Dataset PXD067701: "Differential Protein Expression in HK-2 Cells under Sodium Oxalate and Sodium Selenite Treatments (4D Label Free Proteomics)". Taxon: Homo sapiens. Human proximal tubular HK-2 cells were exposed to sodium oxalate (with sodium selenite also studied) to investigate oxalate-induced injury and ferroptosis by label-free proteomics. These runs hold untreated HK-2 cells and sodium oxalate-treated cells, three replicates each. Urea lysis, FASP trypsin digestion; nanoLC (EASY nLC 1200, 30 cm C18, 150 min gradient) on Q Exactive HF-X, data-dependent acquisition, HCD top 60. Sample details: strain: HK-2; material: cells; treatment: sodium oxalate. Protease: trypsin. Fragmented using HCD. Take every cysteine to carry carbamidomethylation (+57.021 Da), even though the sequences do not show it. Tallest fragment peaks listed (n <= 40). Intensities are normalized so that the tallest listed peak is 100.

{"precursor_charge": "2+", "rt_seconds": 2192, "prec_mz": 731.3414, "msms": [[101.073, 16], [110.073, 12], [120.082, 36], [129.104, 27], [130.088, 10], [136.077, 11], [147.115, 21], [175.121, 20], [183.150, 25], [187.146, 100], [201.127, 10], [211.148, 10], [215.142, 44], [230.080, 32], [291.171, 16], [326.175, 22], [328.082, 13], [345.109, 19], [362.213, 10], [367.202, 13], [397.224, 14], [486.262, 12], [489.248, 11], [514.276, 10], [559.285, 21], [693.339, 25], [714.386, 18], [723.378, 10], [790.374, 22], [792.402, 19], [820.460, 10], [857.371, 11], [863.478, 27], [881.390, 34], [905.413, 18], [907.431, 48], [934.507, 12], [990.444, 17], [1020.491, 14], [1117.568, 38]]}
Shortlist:
1) DNDPIDVCEIGSK (secure, 99%)
PTMs: only the fixed ones
Elemental formula: C59H96N16O25S
Theoretical neutral mass: 1460.6453 Da
Backbone bonds with an ion: 7 of 12
Peak labels: [(147.115, "y(1)+"), (291.171, "y(3)+"), (693.339, "y(6)+"), (792.402, "y(7)+"), (907.431, "y(8)+"), (1117.568, "y(10)+"), (559.285, "y(10)++"), (230.080, "b(2)+"), (345.109, "b(3)+"), (129.104, "y(1)-H2O+"), (130.088, "y(1)-NH3+"), (328.082, "b(3)-NH3+"), (326.175, "int(DPI)")]